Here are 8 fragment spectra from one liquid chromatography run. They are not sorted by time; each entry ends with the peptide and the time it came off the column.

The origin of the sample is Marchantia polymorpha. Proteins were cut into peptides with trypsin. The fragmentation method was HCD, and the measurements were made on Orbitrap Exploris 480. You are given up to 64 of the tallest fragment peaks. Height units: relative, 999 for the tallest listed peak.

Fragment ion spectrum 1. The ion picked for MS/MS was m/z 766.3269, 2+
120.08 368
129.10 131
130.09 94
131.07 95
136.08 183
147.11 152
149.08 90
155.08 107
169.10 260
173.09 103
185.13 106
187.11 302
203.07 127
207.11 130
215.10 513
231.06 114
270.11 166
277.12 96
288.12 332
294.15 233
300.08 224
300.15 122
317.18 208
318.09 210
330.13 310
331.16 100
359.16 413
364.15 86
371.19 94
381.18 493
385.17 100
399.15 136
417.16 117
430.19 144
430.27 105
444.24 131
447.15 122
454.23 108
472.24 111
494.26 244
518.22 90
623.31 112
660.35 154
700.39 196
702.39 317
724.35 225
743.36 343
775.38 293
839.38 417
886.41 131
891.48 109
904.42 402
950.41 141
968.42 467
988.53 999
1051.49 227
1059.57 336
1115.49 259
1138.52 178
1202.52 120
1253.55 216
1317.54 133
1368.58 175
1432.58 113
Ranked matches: {"VDDSFEDTELSM(+15.99)K": "99%"}
Fragment assignments: 215.10: b2 | 381.18: y3 | 968.42: y8 | 839.38: y7 | 904.42: y8-CH4SO | 120.08: immonium F | 330.13: b3 | 187.11: a2 | 775.38: y7-CH4SO | 1115.49: y9 | 494.26: y4 | 294.15: y2 | 1051.49: y9-CH4SO | 724.35: y6 | 300.08: internal-DDS-H2O | 1253.55: y11-CH4SO | 318.09: internal-DDS | 317.18: y3-CH4SO | 1138.52: y10-CH4SO | 1368.58: y12-CH4SO | 660.35: y6-CH4SO | 147.11: y1 | 950.41: y8-H2O | 399.15: b4-H2O | 1317.54: y11 | 129.10: y1-H2O | 1202.52: y10 | 417.16: b4 | 1432.58: y12 | 623.31: y5 | 430.27: y4-CH4SO | 277.12: y2-NH3 | 130.09: y1-NH3 | 364.15: y3-NH3
tR = 64.7 min

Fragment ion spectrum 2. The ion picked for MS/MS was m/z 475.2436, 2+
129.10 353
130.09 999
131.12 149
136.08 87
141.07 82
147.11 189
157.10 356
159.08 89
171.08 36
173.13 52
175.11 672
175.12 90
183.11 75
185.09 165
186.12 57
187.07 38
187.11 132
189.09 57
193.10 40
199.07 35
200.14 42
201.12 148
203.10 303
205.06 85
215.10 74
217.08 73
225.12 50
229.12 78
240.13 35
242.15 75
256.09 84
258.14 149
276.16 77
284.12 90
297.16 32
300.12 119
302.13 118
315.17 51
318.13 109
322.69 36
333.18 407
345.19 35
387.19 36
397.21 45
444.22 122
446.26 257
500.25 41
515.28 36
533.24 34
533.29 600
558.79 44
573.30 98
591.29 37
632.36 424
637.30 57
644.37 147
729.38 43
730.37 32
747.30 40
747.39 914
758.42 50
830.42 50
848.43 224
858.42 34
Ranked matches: {"TTDVSLGEK": "99%"}
Fragment assignments: 130.09: y1-NH3 | 747.39: y7 | 175.11: a2 | 533.29: y5 | 632.36: y6 | 333.18: y3 | 129.10: y1-H2O | 203.10: b2 | 446.26: y4 | 848.43: y8 | 147.11: y1 | 185.09: b2-H2O | 258.14: y2-H2O | 201.12: internal-SL | 187.11: internal-VS | 300.12: b3-H2O | 302.13: internal-DVS | 318.13: b3 | 284.12: internal-DVS-H2O | 159.08: internal-GE-CO | 276.16: y2 | 183.11: internal-SL-H2O | 215.10: internal-DV | 217.08: internal-TD | 189.09: internal-TD-CO | 173.13: internal-SL-CO | 315.17: y3-H2O | 830.42: y8-H2O | 729.38: y7-H2O | 187.07: internal-GE | 387.19: internal-SLGE | 515.28: y5-H2O | 199.07: internal-TD-H2O
tR = 32.5 min

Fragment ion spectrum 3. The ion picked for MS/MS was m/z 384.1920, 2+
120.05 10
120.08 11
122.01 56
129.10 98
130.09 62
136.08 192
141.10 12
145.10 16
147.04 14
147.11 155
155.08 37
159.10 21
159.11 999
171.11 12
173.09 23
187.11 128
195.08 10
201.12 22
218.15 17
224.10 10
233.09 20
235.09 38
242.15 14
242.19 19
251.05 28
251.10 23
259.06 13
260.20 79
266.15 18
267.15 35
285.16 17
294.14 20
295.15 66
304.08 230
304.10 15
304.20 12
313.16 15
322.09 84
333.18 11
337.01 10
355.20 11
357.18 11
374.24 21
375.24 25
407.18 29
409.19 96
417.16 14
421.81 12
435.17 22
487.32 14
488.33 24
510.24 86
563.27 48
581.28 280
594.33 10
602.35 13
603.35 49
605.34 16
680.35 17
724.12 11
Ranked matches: {"SVATC(+45.99)LK": "99%"}
Fragment assignments: 159.11: a2 | 581.28: y5 | 304.08: internal-ATC(+45.99)-H2O | 147.11: y1 | 187.11: b2 | 129.10: y1-H2O | 409.19: y3 | 510.24: y4 | 322.09: internal-ATC(+45.99) | 260.20: y2 | 130.09: y1-NH3 | 563.27: y5-H2O | 155.08: internal-AT-H2O | 251.05: internal-TC(+45.99) | 173.09: internal-AT | 435.17: internal-ATC(+45.99)L | 242.19: y2-H2O | 680.35: y6 | 145.10: internal-AT-CO | 171.11: internal-VA
tR = 47.2 min

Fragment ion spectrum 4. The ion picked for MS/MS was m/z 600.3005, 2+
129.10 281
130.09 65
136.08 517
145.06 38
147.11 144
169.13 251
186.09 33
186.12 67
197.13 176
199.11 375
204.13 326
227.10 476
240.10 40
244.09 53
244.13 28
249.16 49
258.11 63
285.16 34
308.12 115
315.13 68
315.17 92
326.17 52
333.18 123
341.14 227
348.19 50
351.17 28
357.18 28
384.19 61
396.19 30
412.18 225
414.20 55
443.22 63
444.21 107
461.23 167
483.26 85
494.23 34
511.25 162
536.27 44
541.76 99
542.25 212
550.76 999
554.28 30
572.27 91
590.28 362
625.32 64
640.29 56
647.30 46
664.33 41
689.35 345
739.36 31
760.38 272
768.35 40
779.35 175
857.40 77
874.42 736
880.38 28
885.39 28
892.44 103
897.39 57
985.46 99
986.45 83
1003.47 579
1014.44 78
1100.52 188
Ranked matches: {"VPENAVEQEGK": "99%"}
Fragment assignments: 550.76: y10++ | 874.42: y8 | 1003.47: y9 | 227.10: internal-PE | 199.11: internal-PE-CO | 590.28: y5 | 689.35: y6 | 204.13: y2 | 129.10: y1-H2O | 760.38: y7 | 169.13: a2 | 341.14: internal-PEN | 412.18: internal-PENA | 542.25: y10-NH3++ | 1100.52: y10 | 197.13: b2 | 461.23: y4 | 511.25: b5 | 147.11: y1 | 333.18: y3 | 444.21: y4-NH3 | 985.46: y9-H2O | 541.76: y10-H2O++ | 315.17: y3-H2O | 572.27: y5-H2O | 483.26: a5 | 986.45: y9-NH3 | 857.40: y8-NH3 | 315.13: internal-ENA | 186.12: y2-H2O | 130.09: y1-NH3 | 258.11: internal-EQ | 443.22: y4-H2O | 640.29: internal-PENAVE | 414.20: internal-ENAV | 244.09: internal-EN | 326.17: b3 | 240.10: internal-EQ-H2O | 285.16: internal-NAV | 494.23: b5-NH3 | 186.09: internal-NA | 739.36: b7 | 357.18: internal-VEQ
tR = 29.1 min

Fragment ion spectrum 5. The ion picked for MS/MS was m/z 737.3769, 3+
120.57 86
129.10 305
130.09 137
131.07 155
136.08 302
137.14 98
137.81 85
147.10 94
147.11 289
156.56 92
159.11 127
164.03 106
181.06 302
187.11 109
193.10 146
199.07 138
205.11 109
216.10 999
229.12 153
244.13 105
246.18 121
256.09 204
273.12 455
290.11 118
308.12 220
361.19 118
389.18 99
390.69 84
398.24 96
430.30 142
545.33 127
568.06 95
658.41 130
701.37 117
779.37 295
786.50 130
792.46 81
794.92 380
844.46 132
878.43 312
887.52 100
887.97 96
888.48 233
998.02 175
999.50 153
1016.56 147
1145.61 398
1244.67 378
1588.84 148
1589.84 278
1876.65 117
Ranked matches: {"SQGYSVGSSLVEDDKLDLAVK": "99%"}
Fragment assignments: 216.10: b2 | 273.12: b3 | 1145.61: y10 | 794.92: y15++ | 1244.67: y11 | 129.10: y1-H2O | 136.08: immonium Y | 147.11: y1 | 1589.84: y15 M+1 | 308.12: internal-GYS | 256.09: b3-NH3 | 998.02: y19++ | 229.12: internal-VE | 1588.84: y15 | 1016.56: y9 | 430.30: y4 | 199.07: b2-NH3 | 130.09: y1-NH3 | 844.46: y16++ | 786.50: y7 | 658.41: y6 | 545.33: y5 | 159.11: y3++ | 246.18: y2 | 290.11: internal-GYS-H2O | 187.11: internal-SV | 244.13: internal-DK | 887.97: y17++
tR = 85.2 min

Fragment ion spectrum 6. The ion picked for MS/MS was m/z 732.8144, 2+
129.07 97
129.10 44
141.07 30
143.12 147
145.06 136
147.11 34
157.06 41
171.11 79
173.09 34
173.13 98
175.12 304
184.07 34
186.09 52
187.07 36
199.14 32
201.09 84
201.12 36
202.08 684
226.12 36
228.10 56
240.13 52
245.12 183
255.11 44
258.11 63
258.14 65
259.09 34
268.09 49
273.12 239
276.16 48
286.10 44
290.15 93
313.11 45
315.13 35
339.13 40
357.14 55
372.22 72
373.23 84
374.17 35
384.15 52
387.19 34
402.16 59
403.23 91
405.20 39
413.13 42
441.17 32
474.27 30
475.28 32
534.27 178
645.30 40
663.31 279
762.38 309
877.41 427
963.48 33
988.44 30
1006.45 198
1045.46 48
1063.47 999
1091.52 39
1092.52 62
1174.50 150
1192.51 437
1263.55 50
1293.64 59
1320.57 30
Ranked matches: {"SGGAEGEDVEMLDR": "99%"}
Fragment assignments: 1063.47: y9 | 202.08: b3 | 1192.51: y10 | 877.41: y7 | 762.38: y6 | 175.12: y1 | 663.31: y5 | 273.12: b4 | 1006.45: y8 | 245.12: a4 | 534.27: y4 | 1174.50: y10-H2O | 145.06: b2 | 129.07: internal-GA | 290.15: y2 | 403.23: y3 | 201.09: internal-AE | 258.11: internal-GAE | 402.16: b5 | 186.09: internal-GGA | 384.15: b5-H2O | 1263.55: y11 | 1045.46: y9-H2O | 255.11: b4-H2O | 645.30: y5-H2O | 187.07: internal-EG | 374.17: a5 | 315.13: internal-GGAE | 173.09: internal-AE-CO | 184.07: b3-H2O | 441.17: b6-H2O | 988.44: y8-H2O | 1320.57: y12
tR = 60.3 min

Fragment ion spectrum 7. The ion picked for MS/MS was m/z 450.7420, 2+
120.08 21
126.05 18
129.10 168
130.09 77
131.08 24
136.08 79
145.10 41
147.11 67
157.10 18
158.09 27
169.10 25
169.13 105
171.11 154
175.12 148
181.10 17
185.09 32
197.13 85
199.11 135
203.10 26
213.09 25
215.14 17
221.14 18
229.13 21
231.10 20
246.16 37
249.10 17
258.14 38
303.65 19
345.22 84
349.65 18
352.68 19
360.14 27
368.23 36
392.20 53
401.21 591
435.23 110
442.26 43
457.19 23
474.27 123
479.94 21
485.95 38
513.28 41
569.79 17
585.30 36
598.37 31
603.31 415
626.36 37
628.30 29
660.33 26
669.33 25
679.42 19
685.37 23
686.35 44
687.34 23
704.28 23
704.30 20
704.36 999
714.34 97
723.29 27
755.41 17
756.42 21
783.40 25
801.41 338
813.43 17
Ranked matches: {"VPTEEVAR": "99%"}
Fragment assignments: 704.36: y6 | 401.21: y7++ | 603.31: y5 | 801.41: y7 | 171.11: internal-VA | 175.12: y1 | 199.11: internal-PT | 474.27: y4 | 169.13: a2 | 197.13: b2 | 345.22: y3 | 392.20: y7-H2O++ | 686.35: y6-H2O | 246.16: y2 | 585.30: y5-H2O | 158.09: y1-NH3 | 360.14: internal-TEE | 203.10: internal-TE-CO | 213.09: internal-TE-H2O | 783.40: y7-H2O | 687.34: y6-NH3 | 457.19: internal-PTEE | 229.13: y2-NH3 | 231.10: internal-TE | 352.68: y6++ | 181.10: internal-PT-H2O
tR = 28.4 min

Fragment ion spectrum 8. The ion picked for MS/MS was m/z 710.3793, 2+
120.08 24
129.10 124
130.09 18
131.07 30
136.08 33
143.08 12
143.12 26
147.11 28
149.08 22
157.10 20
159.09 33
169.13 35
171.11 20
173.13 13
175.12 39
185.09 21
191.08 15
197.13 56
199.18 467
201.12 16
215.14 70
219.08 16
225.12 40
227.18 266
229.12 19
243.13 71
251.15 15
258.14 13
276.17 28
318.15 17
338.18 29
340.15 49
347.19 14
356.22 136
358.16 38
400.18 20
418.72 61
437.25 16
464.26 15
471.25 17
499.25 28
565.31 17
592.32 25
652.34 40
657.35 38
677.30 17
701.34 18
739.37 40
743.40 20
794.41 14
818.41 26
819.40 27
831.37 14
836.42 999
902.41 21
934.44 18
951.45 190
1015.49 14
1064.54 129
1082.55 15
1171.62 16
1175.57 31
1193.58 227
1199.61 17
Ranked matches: {"LIELDPSSQVYR": "99%"}
Fragment assignments: 836.42: y7 | 199.18: a2 | 227.18: b2 | 1193.58: y10 | 951.45: y8 | 356.22: b3 | 1064.54: y9 | 243.13: internal-IE | 215.14: internal-IE-CO | 418.72: y7++ | 340.15: internal-ELD-H2O | 652.34: y5 | 739.37: y6 | 225.12: internal-IE-H2O | 175.12: y1 | 358.16: internal-ELD | 136.08: immonium Y | 1175.57: y10-H2O | 338.18: y2 | 499.25: internal-PSSQV | 819.40: y7-NH3 | 818.41: y7-H2O | 185.09: internal-PS | 400.18: internal-PSSQ | 157.10: internal-PS-CO | 229.12: internal-LD | 565.31: y4 | 471.25: internal-IELD | 437.25: y3 | 201.12: internal-LD-CO
tR = 78.7 min